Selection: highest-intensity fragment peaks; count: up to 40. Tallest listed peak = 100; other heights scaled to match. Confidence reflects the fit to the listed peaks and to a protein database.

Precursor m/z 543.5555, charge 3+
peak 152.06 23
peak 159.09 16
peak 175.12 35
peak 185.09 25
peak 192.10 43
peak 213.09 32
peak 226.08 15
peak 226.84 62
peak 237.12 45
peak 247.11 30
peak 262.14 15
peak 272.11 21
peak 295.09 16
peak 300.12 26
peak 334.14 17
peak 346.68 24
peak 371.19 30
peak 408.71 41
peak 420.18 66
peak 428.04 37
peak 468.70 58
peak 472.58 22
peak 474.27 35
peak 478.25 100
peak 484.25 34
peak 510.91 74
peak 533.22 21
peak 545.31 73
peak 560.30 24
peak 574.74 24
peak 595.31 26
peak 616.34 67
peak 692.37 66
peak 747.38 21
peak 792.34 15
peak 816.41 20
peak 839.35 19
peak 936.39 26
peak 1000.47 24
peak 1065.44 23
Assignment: YTSPDPC(gsh)AGVADK
Posterior probability: 40%
Could also be: none in contention
Interpreted peaks:
peak 152.06 23 <?>
peak 159.09 16 <?>
peak 175.12 35 <?>
peak 185.09 25 <?>
peak 192.10 43 <?>
peak 213.09 32 <?>
peak 226.08 15 <?>
peak 226.84 62 <?>
peak 237.12 45 <a2>
peak 247.11 30 <b2-H2O>
peak 262.14 15 <y2>
peak 272.11 21 <?>
peak 295.09 16 <?>
peak 300.12 26 <?>
peak 334.14 17 <b3-H2O>
peak 346.68 24 <?>
peak 371.19 30 <?>
peak 408.71 41 <?>
peak 420.18 66 <?>
peak 428.04 37 <?>
peak 468.70 58 <?>
peak 472.58 22 <?>
peak 474.27 35 <?>
peak 478.25 100 <?>
peak 484.25 34 <?>
peak 510.91 74 <?>
peak 533.22 21 <y8^2>
peak 545.31 73 <?>
peak 560.30 24 <y6>
peak 574.74 24 <?>
peak 595.31 26 <?>
peak 616.34 67 <?>
peak 692.37 66 <?>
peak 747.38 21 <?>
peak 792.34 15 <?>
peak 816.41 20 <?>
peak 839.35 19 <?>
peak 936.39 26 <?>
peak 1000.47 24 <?>
peak 1065.44 23 <y8>

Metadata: The sample is from Escherichia coli. Cells were lysed in guanidinium buffer, proteins precipitated on filter plates and digested with trypsin, and phosphopeptides enriched with Fe-NTA beads. Sample conditions: material: cells. Proteins were digested with trypsin. Peptide fragmentation: HCD.